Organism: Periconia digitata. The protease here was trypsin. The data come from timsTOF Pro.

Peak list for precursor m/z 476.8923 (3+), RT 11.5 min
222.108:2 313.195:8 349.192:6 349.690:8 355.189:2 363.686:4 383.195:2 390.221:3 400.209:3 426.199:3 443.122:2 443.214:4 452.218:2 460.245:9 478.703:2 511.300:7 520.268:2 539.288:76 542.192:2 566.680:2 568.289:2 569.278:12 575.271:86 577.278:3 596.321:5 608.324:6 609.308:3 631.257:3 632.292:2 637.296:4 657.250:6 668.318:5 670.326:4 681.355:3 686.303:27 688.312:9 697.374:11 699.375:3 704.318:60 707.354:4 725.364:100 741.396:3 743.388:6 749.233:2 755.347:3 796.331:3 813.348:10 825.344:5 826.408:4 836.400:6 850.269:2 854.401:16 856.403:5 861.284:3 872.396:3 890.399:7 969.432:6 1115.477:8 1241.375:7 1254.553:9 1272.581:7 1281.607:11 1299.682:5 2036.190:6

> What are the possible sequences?
  GVRPEWEDAQNK | 99%

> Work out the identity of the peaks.
y4 = 460.245; y5 = 575.271; y6 = 704.318; y10 = 1272.581; b3 = 313.195; b5 = 539.288; b6 = 725.364; b7 = 854.401; b8 = 969.432; y6-H2O = 686.303; b6-H2O = 707.354; b7-H2O = 836.400; a6 = 697.374; a7 = 826.408; internal-RPEW = 569.278

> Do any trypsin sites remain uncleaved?
None were missed.